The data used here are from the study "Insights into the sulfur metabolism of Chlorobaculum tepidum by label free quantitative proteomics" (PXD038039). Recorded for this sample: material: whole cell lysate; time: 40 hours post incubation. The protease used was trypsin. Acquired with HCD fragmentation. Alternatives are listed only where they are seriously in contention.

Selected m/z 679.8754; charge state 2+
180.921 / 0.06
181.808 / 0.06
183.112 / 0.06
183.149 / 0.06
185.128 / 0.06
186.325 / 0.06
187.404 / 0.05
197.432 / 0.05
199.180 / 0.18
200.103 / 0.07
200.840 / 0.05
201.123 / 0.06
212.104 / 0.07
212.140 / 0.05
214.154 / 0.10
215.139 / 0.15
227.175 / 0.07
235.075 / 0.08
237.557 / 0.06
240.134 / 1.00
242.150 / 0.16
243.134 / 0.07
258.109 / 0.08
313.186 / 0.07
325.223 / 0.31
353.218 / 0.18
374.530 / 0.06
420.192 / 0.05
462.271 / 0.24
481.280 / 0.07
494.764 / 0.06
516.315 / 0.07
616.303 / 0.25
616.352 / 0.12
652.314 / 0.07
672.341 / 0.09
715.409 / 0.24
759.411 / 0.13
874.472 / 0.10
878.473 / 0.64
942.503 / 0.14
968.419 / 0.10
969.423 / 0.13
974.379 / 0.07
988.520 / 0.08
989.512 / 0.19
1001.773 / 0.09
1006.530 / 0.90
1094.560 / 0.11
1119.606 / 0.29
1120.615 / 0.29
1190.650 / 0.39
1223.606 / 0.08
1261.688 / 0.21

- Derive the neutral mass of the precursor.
  Neutral mass: 1357.736 Da; formula: (m/z − 1.00728) × 2.

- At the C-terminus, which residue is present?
  R, arginine.

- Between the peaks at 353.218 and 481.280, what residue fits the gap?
  Observed 128.062, residue mass 128.059, matched to glutamine (Q).

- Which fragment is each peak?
  - y4, 516.315
- y6 +AQ, 715.409
- y7 +Y, 878.473
- y8 +Q, 1006.530
- y9 +I, 1119.606
- y10 +A, 1190.650
- y11 +A, 1261.688
- b3 +PAA, 240.134
- b4 +I, 353.218
- b5 +Q, 481.280
- y8-18, 988.520
- y8-17, 989.512
- y8-18^2, 494.764
- a3, 212.140
- a4, 325.223
- int(AI), 185.128
- int(AQ), 200.103
- int(IQ-28), 214.154
- int(EL-28), 215.139
- int(IQ), 242.150
- int(EL), 243.134
- int(QE), 258.109
- int(AIQ), 313.186
- y9+i, 1120.615

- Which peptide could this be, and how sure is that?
  1) PAAIQYAQELVR: confident

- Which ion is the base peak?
  Peak at m/z 240.134, assigned b3: the first 3 residues (PAA), charge 1+.

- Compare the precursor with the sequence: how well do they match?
  +0.6 ppm, based on a calculated m/z of 679.8750.

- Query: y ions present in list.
  y4, y6, y7, y8, y9, y10 and y11.